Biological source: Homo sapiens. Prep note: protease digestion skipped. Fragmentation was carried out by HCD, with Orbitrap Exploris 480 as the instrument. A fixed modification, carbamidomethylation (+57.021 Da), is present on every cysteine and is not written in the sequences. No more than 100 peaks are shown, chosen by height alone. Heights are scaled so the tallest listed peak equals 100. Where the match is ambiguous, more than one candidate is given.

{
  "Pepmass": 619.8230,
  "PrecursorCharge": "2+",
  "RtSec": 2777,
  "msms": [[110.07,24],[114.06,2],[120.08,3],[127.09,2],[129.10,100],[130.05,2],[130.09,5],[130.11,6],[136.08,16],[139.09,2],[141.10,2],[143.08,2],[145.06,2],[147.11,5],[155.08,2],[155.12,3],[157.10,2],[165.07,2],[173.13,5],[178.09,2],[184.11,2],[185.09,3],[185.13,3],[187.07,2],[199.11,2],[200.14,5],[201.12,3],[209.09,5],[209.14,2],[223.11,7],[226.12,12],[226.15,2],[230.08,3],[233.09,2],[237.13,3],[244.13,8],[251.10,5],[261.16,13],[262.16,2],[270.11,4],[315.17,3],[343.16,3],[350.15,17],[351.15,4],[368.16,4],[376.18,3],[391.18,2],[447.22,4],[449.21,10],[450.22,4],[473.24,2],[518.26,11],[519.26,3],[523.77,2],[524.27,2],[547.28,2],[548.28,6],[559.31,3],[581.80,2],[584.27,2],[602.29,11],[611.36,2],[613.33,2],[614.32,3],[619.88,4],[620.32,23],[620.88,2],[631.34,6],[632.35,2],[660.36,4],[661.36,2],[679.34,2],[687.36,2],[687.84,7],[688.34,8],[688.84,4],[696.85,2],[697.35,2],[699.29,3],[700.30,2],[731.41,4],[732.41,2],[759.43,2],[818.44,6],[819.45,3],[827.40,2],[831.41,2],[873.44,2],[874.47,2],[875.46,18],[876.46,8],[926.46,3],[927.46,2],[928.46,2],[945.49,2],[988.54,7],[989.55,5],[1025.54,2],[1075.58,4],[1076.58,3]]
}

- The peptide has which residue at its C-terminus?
  S, serine.

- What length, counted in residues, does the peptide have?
  It has 12 residues.

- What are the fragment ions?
  y(4) = 391.18 | y(5) +R = 547.28 | y(6) +L = 660.36 | y(7) +A = 731.41 | y(8) +S = 818.44 | y(9) +G = 875.46 | y(10) +L = 988.54 | y(11) +S = 1075.58 | b(2) +YS = 251.10 | b(2)-H2O = 233.09 | a(2) = 223.11 | Imm-Y = 136.08 | y(6) iso1 = 661.36 | y(7) iso1 = 732.41 | y(8) iso1 = 819.45 | y(9) iso1 = 876.46 | y(10) iso1 = 989.55

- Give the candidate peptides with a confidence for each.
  {"YSLGSALRPSTS": "99%"}

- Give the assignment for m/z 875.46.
  m/z 875.46 represents y(9), namely the last 9 residues (GSALRPSTS), charge 1+.

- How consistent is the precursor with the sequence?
  The error is +1.0 ppm relative to the theoretical m/z of 619.8224.

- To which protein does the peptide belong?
  Vimentin (VIM, P08670), residues 38 to 49.

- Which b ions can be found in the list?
  b2.